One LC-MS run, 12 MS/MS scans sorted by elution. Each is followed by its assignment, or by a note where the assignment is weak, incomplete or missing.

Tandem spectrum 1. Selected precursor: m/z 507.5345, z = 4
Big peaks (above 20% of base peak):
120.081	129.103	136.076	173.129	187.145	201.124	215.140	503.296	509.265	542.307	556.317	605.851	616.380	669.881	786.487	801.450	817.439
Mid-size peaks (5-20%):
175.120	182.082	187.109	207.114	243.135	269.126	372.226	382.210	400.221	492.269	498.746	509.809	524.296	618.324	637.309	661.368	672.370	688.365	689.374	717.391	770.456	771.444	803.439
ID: RVGGATFQVPTEIRPDRK
Chance of being right: 60%
Fragment matches: Imm-F (120.081), y1-H2O+ (129.103), b6-H2O+ (524.296), b6+ (542.307), y9++ (556.317), y10++ (605.851), y11-NH3++ (661.368), y11++ (669.881), b7+ (689.374), b8+ (817.439)

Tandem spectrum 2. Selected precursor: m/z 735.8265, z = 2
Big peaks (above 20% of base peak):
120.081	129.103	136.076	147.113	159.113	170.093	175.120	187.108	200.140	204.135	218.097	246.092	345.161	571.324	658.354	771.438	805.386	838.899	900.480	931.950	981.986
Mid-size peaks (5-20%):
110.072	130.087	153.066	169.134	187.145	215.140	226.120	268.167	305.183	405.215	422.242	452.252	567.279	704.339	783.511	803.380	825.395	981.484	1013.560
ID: GNNSC[+57.0215]IETFC[+57.0215]LR
Chance of being right: 60%
Fragment matches: Imm-F (120.081), y1+ (175.120), y6+ (825.395)

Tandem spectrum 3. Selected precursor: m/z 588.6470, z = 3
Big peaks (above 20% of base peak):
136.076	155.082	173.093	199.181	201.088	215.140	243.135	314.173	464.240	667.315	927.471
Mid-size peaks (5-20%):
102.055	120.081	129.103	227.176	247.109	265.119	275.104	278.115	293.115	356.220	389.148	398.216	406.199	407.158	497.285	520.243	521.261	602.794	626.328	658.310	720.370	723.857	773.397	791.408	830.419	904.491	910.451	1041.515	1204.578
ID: TNNAALAQILNKDYSK
Chance of being right: 60%
Fragment matches: y1-H2O+ (129.103), Imm-Y (136.076)
Likely also present: AEIIEYNPGFEVNHK (3+), giving b2+ (201.088), b3+ (314.173), y3+ (398.216), y4+ (497.285), y5+ (626.328), y6+ (773.397), y7+ (830.419), y8+ (927.471), y9+ (1041.515), y10+ (1204.578)

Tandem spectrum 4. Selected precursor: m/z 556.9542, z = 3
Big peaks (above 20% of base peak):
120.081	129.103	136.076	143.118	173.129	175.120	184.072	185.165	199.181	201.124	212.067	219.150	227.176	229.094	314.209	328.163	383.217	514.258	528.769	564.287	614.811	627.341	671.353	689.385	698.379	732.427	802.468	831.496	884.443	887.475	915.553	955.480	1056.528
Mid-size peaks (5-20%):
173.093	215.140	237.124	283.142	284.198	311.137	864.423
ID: NNVLTATAGEAIMAHR
Chance of being right: 99%
Fragment matches: int TA (173.093), y1+ (175.120), b2-NH3+ (212.067), int LT (215.140), b2+ (229.094), b3-NH3+ (311.137), int VLT (314.209), b3+ (328.163), y3+ (383.217), y4+ (514.258), y10++ (528.769), y11++ (564.287), y12++ (614.811), y5+ (627.341), y13++ (671.353), y6+ (698.379), y8+ (884.443), y9+ (955.480), y10+ (1056.528)

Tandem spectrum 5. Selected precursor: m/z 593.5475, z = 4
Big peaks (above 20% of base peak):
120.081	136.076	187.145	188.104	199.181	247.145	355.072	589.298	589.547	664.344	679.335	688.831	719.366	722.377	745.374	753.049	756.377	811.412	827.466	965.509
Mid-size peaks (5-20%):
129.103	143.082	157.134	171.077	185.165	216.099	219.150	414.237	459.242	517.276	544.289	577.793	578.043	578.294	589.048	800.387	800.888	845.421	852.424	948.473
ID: NTGDRPIQIGSHFHFFEVNR
Chance of being right: 90%
Fragment matches: Imm-F (120.081), a2+ (188.104), b2+ (216.099), y4+ (517.276), parent-H2O++++ (589.048), parent-NH3++++ (589.298), parent-NH3++++ iso1 (589.547), y5+ (664.344), y11++ (688.831), y18+++ (719.366), y12++ (745.374), y19+++ (753.049), y13-NH3++ (800.888), y6+ (811.412), b15-H2O++ (845.421), y7+ (948.473)

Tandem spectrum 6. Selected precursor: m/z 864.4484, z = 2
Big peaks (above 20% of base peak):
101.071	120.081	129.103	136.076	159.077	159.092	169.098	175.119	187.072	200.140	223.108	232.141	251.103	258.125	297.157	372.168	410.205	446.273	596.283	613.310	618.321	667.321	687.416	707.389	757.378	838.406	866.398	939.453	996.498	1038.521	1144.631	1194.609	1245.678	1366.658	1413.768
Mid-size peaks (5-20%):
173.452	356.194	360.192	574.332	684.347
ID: DAQPATSEQILQGITR
Chance of being right: 99%
Fragment matches: Imm-Q (101.071), a2+ (159.077), y1+ (175.119), b2+ (187.072), y4+ (446.273), y5+ (574.332), y6+ (687.416), y13++ (707.389), y10+ (1144.631), y11+ (1245.678), y13+ (1413.768)
Likely also present: SYLGDGVVTGYGTIDGR (2+), giving y2+ (232.141), b2+ (251.103), y6+ (618.321), y8+ (838.406), y9+ (939.453), y10+ (1038.521), y12+ (1194.609), y14+ (1366.658)

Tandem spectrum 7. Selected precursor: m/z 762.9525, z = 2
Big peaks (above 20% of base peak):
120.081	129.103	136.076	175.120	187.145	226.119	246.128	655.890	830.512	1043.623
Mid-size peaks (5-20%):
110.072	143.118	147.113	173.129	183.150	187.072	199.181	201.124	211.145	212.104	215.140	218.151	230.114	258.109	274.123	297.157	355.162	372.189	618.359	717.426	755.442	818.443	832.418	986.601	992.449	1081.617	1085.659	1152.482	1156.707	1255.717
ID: TIPQAEALKELLAK
Chance of being right: 90%
Fragment matches: y1-H2O+ (129.103), y1+ (147.113), a2+ (187.145), y2-NH3+ (201.124), b2+ (215.140), y2+ (218.151), int PQA (297.157), y12++ (655.890), y10+ (1085.659)

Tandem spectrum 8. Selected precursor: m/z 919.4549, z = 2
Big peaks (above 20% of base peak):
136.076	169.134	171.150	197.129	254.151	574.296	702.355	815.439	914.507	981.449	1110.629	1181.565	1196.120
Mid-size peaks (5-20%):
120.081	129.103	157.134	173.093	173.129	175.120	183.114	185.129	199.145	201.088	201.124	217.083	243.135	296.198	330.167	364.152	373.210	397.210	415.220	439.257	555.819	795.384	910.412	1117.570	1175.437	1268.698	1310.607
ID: VVSEIESIADGC[+57.0215]FNVAK
Chance of being right: 90%
Fragment matches: Imm-F (120.081), y1-H2O+ (129.103), a2+ (171.150), b2+ (199.145), y2-NH3+ (201.124), int SEI (330.167), b4-H2O+ (397.210), b4+ (415.220), y7+ (795.384), y8+ (910.412), y9+ (981.449), y11+ (1181.565), y12+ (1310.607)

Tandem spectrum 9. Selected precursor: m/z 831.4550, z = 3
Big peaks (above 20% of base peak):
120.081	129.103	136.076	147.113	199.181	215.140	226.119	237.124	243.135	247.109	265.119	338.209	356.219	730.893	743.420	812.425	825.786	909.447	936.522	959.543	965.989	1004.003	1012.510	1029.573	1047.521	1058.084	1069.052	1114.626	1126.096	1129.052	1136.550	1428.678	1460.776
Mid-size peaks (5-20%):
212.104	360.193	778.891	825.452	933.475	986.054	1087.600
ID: YTLGSVLNHVALHQTVIGLEAEK
Chance of being right: 90%
Fragment matches: y1-H2O+ (129.103), Imm-Y (136.076), y1+ (147.113), a2+ (237.124), b2-H2O+ (247.109), b2+ (265.119), b3-H2O+ (360.193), y21+++ (743.420), parent-H2O+++ (825.452), parent-NH3+++ (825.786), y17++ (936.522), y9+ (959.543), y18++ (986.054), y19++ (1029.573), y20++ (1058.084), y10+ (1087.600), y21++ (1114.626)

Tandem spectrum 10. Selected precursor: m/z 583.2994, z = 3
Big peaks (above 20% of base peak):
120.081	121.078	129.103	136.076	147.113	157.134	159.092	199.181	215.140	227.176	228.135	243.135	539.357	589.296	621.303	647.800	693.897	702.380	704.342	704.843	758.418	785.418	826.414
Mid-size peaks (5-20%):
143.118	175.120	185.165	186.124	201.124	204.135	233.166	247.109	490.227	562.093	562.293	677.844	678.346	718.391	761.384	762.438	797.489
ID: GGLILMGKDFDNPWGK
Chance of being right: 65%
Lower-ranked matches: GGIILMGKDFDNPWGK (prob. 20%)
Fragment matches (best match): Imm-F (120.081), y1-H2O+ (129.103), y1+ (147.113), Imm-W (159.092), y2-H2O+ (186.124), y2+ (204.135), b3+ (228.135), y11++ (647.800), y12++ (704.342), y12++ iso1 (704.843)

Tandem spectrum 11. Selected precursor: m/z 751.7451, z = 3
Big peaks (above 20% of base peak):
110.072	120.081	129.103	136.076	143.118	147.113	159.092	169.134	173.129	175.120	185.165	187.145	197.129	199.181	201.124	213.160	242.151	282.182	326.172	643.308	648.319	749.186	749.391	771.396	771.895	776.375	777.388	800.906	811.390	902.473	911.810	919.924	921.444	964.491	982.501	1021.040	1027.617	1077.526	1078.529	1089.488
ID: VILIDVPKESSYGIMYNLAK
Chance of being right: 60%
Fragment matches: y1-H2O+ (129.103), Imm-Y (136.076), y1+ (147.113), a2+ (185.165), y2-NH3+ (201.124), b2+ (213.160), y14++ (800.906), y17++ (964.491), y18++ (1021.040)

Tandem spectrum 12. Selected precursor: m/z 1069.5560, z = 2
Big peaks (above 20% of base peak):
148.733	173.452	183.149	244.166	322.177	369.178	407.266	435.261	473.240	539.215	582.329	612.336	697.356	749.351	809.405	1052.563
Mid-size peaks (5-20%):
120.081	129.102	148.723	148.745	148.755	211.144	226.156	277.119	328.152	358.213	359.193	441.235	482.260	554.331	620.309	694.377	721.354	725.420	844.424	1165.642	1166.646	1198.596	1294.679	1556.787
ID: [-17.0265]-QLPIFDFEIPTELPGVDPK
Chance of being right: 99%
Fragment matches: Imm-F (120.081), y1-H2O+ (129.102), int LP-CO (183.149), int LP (211.144), y2-H2O+ (226.156), y2+ (244.166), int FE (277.119), b3+ (322.177), int PTE (328.152), int PIF (358.213), y3+ (359.193), int PGVD (369.178), a4+ (407.266), b4+ (435.261), y4-NH3+ (441.235), int PIFD (473.240), int FDFE (539.215), a5+ (554.331), b5+ (582.329), y6+ (612.336), int PIFDF (620.309), b6+ (697.356), y7+ (725.420), int PIFDFE (749.351), b7+ (844.424), y10+ (1052.563), y11+ (1165.642), y11+ iso1 (1166.646), y12+ (1294.679), y14+ (1556.787)

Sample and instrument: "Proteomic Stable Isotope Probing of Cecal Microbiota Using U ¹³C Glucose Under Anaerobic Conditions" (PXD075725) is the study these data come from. Proteomic stable isotope probing was used to identify active members of mouse cecal microbiota that assimilate carbon from glucose. Cecal microbiota were incubated anaerobically in deoxygenated M9 medium with 100% U-13C glucose, and proteins were analysed by metaproteomics to measure 13C incorporation. Proteins extracted from anaerobic cultures, FASP trypsin digestion (30 kDa filters), desalted; 1 µg peptides on XSelect CSH C18 nanoLC, 90 min gradient, Orbitrap Fusion DDA, HCD MS2 at 30,000 resolution, 5 m/z isolation window. The sample: organism: mouse cecal microbiota; treatment: 100% U-13C glucose labelling; medium: deoxygenated M9 medium with 0.3 g/L sodium thioglycolate; setting: anaerobic incubation. Enzyme: trypsin. Fragmentation was carried out by HCD, with Orbitrap Fusion Lumos as the instrument.